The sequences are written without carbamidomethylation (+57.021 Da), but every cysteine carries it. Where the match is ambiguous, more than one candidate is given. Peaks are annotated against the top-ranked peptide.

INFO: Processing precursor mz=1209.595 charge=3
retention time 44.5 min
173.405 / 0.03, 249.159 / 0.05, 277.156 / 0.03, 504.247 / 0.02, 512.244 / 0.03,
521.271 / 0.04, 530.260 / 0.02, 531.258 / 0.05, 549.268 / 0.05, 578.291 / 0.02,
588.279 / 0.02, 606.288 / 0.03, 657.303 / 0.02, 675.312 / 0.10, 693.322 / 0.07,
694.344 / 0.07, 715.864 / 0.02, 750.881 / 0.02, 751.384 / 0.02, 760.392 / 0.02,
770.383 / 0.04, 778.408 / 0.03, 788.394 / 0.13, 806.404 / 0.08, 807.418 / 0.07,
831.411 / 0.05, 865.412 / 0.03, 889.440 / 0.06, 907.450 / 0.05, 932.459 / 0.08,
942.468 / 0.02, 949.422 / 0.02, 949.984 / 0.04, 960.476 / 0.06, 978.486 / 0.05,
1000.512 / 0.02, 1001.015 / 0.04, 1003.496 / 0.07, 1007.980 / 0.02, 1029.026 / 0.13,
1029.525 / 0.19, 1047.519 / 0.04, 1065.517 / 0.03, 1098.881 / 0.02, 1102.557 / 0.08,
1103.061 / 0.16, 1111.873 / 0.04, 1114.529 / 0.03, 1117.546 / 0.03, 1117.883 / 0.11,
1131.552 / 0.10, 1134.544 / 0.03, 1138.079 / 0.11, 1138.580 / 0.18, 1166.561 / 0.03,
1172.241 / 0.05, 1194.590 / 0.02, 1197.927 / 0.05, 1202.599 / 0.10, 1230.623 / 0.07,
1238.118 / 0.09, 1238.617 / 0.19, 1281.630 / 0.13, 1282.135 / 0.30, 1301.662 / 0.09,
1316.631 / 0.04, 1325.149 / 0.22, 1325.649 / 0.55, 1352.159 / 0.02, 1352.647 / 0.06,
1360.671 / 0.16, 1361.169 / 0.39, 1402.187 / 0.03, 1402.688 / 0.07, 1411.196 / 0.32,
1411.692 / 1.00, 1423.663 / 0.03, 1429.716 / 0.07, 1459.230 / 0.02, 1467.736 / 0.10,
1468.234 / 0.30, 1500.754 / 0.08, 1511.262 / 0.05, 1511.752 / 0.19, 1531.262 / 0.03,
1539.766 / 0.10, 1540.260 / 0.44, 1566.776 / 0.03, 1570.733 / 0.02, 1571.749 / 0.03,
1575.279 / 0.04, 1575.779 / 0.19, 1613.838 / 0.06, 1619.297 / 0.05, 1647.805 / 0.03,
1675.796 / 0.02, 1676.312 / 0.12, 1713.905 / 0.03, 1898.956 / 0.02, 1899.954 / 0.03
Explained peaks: 249.159 (a2), 277.156 (b2), 521.271 (a6), 531.258 (b6-H2O), 549.268 (b6), 578.291 (a7), 588.279 (b7-H2O), 606.288 (b7), 675.312 (b8-H2O), 693.322 (b8), 694.344 (y6), 750.881 (y14 2+), 751.384 (y14 2+ M+1), 778.408 (a9), 788.394 (b9-H2O), 806.404 (b9), 807.418 (y15 2+), 831.411 (y7), 889.440 (b10-H2O), 907.450 (b10), 932.459 (y8), 949.984 (y18 2+), 960.476 (b11-H2O), 978.486 (b11), 1000.512 (y19 2+), 1001.015 (y19 2+ M+1), 1003.496 (y9), 1029.026 (y20 2+), 1029.525 (y20 2+ M+1), 1047.519 (b12-H2O), 1065.517 (b12), 1102.557 (y21 2+), 1103.061 (y21 2+ M+1), 1114.529 (y10-NH3), 1117.546 (y35 3+), 1117.883 (y35 3+ M+1), 1131.552 (y10), 1134.544 (b13-H2O), 1138.079 (y22 2+), 1138.580 (y22 2+ M+1), 1202.599 (y23 2+), 1230.623 (y11), 1238.118 (y24 2+), 1238.617 (y24 2+ M+1), 1281.630 (y25 2+), 1282.135 (y25 2+ M+1), 1301.662 (y12), 1316.631 (y26-NH3 2+), 1325.149 (y26 2+), 1325.649 (y26 2+ M+1), 1352.159 (y27-NH3 2+), 1352.647 (b15), 1360.671 (y27 2+), 1361.169 (y27 2+ M+1), 1402.187 (y28-H2O 2+), 1402.688 (y28-NH3 2+), 1411.196 (y28 2+), 1411.692 (y13-H2O), 1423.663 (b16), 1429.716 (y13), 1459.230 (y29-NH3 2+), 1467.736 (y29 2+), 1468.234 (y29 2+ M+1), 1500.754 (y14), 1511.262 (y30 2+), 1531.262 (y31-NH3 2+), 1539.766 (y31 2+), 1566.776 (y32-NH3 2+), 1570.733 (b17), 1571.749 (b17 M+1), 1575.279 (y32 2+), 1613.838 (y15), 1898.956 (y18), 1899.954 (y18 M+1)
Sequence: LYGGSAGSITASSAEAFGTGEVLAQAVQATHSFNQAK
Certainty: very high
PTMs: none
Calculated mass: 3625.7649 Da
Backbone bonds with an ion: 26 of 36
From protein: Leucine-binding protein domain-containing protein (FEAC_09740, A0A0D8FYA6)
Protein positions: 328-364
Order not fixed by the main ion series: L1-Y2, G3-S5, G20-V22, S32-K37

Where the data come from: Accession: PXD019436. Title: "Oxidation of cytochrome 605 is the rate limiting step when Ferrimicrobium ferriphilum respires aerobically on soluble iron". Source species: Ferrimicrobium acidiphilum DSM 19497. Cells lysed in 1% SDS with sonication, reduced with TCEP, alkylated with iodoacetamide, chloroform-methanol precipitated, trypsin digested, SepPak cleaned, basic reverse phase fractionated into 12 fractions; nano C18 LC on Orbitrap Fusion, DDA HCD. Conditions of this sample: strain: DSM 19497; material: cells. Digest: trypsin. How were the spectra acquired? On Orbitrap Fusion, using HCD.